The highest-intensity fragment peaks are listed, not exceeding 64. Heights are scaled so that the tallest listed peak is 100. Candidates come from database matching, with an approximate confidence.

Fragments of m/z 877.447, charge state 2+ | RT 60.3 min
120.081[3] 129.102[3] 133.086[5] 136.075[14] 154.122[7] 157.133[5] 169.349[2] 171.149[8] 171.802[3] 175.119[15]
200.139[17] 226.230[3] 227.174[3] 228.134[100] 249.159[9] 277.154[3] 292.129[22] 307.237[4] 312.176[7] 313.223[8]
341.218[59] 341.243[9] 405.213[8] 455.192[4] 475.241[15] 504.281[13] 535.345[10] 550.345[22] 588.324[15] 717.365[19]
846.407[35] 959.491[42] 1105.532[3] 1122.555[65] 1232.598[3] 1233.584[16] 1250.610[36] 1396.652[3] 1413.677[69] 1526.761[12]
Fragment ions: 175.12 [y1+]; 312.18 [y2+]; 475.24 [y3+]; 588.32 [y4+]; 717.37 [y5+]; 846.41 [y6+]; 959.49 [y7+]; 1122.56 [y8+]; 1250.61 [y9+]; 1413.68 [y10+]; 1526.76 [y11+]; 228.13 [b2+]; 341.22 [b3+]; 504.28 [b4+]; 1105.53 [y8-NH3+]; 1232.60 [y9-H2O+]; 1233.58 [y9-NH3+]; 1396.65 [y10-NH3+]; 200.14 [a2+]; 313.22 [a3+]; 227.17 [int II]; 249.16 [int IY-CO]; 277.15 [int IY]; 292.13 [int YQ]; 405.21 [int IYQ]; 455.19 [int YQY]; 136.08 [imm Y]
Proposed peptide: [+43.0058]-AIIYQYIEEIYHR
Estimated probability: 0.90
Elemental formula: C82H120N20O23; Share of listed intensity explained: 88%; Precursor neutral mass: 1752.879 Da; Order taken from the database: A1-I2

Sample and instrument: The specimen is from Mus musculus. Sample details: strain: NIH3T3; material: cell lysate; extract: biotinylated 20(S)-hydroxycholesterol probe pulldown. Cleaved with trypsin. Fragmentation was done with HCD.